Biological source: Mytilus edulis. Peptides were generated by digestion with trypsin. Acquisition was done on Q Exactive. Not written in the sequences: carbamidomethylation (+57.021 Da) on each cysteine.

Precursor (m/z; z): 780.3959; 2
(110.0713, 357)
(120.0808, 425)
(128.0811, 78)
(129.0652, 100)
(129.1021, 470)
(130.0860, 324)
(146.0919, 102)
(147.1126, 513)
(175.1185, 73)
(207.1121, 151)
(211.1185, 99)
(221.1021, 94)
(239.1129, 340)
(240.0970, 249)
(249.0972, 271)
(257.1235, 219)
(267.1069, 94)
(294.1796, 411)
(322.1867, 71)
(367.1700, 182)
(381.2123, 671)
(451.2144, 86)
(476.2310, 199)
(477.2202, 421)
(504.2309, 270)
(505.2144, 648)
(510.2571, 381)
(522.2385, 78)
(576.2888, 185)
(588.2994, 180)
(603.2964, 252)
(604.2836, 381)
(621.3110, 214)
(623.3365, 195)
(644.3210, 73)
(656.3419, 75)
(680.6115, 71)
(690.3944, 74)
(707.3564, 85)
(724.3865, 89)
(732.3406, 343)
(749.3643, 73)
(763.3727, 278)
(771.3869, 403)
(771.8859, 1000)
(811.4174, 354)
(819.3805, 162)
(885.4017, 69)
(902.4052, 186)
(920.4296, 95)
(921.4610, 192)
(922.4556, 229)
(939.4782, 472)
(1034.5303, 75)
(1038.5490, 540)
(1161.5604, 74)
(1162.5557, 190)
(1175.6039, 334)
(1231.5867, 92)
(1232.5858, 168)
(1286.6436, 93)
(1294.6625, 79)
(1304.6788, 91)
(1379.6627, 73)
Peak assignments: [(110.0713, "imm. H"), (120.0808, "imm. F"), (129.1021, "y1-H2O"), (130.0860, "y1-NH3"), (147.1126, "y1"), (239.1129, "b2-H2O"), (240.0970, "b2-NH3"), (257.1235, "b2"), (294.1796, "y2"), (367.1700, "b3-H2O"), (381.2123, "y3"), (504.2309, "b4-H2O"), (505.2144, "b4-NH3"), (510.2571, "y4"), (522.2385, "b4"), (588.2994, "y10^2+"), (603.2964, "b5-H2O"), (604.2836, "b5-NH3"), (621.3110, "b5"), (623.3365, "y5"), (707.3564, "y6-NH3"), (724.3865, "y6"), (732.3406, "b6-NH3"), (749.3643, "b6"), (771.3869, "parent-H2O^2+"), (771.8859, "parent-NH3^2+"), (811.4174, "y7"), (819.3805, "b7-NH3"), (920.4296, "b8-NH3"), (921.4610, "y8-H2O"), (922.4556, "y8-NH3"), (939.4782, "y8"), (1038.5490, "y9"), (1161.5604, "b10-H2O"), (1162.5557, "b10-NH3"), (1175.6039, "y10"), (1286.6436, "y11-NH3")]
Rank 1: QQQHVQSTLESFK 99%
Mods: none
Formula: C67H106N20O23
Monoisotopic mass: 1558.7740 Da
Error: +2.1 ppm
Intensity explained: 77%
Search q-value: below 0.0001
From protein: SH3 domain-binding glutamic acid-rich protein (MEDL_37818, A0A8S3SSU4)
Position in protein: 19-31
Species: Mytilus edulis
Neutral mass: 1558.777 Da